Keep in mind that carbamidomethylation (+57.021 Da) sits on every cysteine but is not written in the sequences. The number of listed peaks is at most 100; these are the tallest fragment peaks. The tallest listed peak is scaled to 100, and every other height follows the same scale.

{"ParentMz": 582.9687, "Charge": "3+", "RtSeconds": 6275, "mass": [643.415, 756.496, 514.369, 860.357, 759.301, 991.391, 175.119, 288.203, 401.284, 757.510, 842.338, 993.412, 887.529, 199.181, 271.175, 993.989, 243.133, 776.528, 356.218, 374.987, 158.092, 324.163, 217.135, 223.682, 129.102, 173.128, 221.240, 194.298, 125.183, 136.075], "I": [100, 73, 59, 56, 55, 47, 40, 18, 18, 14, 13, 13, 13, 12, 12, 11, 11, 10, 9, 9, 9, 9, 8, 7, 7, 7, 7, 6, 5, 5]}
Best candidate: RPCTEDTMLELLLR, very high, 99%
Modifications: only the fixed ones; Monoisotopic mass: 1745.8804 Da; Precursor error: +2.2 ppm; Bonds covered: 8 of 13; Species: Homo sapiens; Order taken from the database: R1-D6
Ion assignments:
y1-NH3	158.09
y1	175.12
internal LE	243.13
y2-NH3	271.18
y2	288.20
internal LEL	356.22
y3	401.28
y4	514.37
y5	643.42
y6	756.50
b6	759.30
b7-H2O	842.34
b7	860.36
y7	887.53
b8	991.39

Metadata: Species sampled: Homo sapiens. Sample details: material: cultured cells; fraction: HILIC fraction 11. Peptides were generated by digestion with trypsin. Fragmented using HCD.